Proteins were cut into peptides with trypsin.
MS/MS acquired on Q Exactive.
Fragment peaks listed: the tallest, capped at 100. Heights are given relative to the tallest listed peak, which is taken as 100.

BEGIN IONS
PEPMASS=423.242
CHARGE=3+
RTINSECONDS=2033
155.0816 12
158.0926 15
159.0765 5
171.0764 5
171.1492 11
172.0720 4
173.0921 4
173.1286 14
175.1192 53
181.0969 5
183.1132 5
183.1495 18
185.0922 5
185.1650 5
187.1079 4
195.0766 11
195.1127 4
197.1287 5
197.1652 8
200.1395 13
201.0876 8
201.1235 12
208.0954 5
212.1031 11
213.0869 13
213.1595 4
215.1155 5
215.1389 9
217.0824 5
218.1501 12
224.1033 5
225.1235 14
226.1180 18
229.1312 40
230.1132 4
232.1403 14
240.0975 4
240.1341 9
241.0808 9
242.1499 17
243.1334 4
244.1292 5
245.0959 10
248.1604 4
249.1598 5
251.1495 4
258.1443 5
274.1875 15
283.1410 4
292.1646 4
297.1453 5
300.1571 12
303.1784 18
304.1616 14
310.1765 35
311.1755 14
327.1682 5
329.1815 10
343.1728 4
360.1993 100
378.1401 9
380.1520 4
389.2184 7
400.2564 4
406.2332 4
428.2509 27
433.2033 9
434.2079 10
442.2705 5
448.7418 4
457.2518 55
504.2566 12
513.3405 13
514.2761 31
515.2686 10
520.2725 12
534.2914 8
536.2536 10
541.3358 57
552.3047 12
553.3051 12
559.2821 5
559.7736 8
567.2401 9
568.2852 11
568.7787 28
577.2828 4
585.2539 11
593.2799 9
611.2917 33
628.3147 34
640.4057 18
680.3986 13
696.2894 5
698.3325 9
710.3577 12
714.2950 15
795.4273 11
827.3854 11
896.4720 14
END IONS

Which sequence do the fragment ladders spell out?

The precursor at m/z 423.242, charge 3+, has a neutral mass of 1266.704 Da.

Reading the y ions from the C-terminus, with water plus a proton (19.018) as the start:
y1 175.1192: +156.1014 = R
y2 232.1403: +57.0211 = G
y3 303.1784: +71.0381 = A
y4 360.1993: +57.0209 = G
y5 457.2518: +97.0525 = P
y6 514.2761: +57.0243 = G
y7 628.3147: +114.0386 = N
Step from the final y ion to the whole peptide (MH+): 639.40 = an unassigned stretch

b ladder (N-terminus first), start = proton (1.007):
b2 200.1395: +199.1322 = a mass that would fit A + K
b3 329.1815: +129.0420 = E
b4 428.2509: +99.0694 = V
b5 541.3358: +113.0849 = L/I
b6 640.4057: +99.0699 = V

These singly charged ions give only part of the sequence: [199.1322 Da]EVLVNGPGAGR. Mass does not tell L from I, so L stands for either.

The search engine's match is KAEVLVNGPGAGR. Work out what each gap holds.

199.1322 = KA (calculated 199.132)
Total: 1266.704 Da calculated, 1266.704 Da from the precursor.

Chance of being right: 99%
Annotated peaks: internal-GP at 155.08 | y1-NH3+ at 158.09 | internal-NG at 172.07 | internal-AE-CO at 173.09 | y1+ at 175.12 | b2-NH3+ at 183.11 | internal-VL-CO at 185.17 | b2+ at 200.14 | internal-AE at 201.09 | internal-GPG at 212.10 | internal-VL at 213.16 | y2-NH3+ at 215.12 | internal-PGA at 226.12 | y5++ at 229.13 | y2+ at 232.14 | internal-GPGA at 283.14 | internal-AEV at 300.16 | y3+ at 303.18 | b3-H2O+ at 311.18 | b3+ at 329.18 | y4-NH3+ at 343.17 | y4+ at 360.20 | a4+ at 400.26 | b8++ at 406.23 | b4+ at 428.25 | y5+ at 457.25 | a5+ at 513.34 | y6+ at 514.28 | b5+ at 541.34 | y7-NH3+ at 611.29 | y7+ at 628.31 | b6+ at 640.41 | y8-NH3+ at 710.36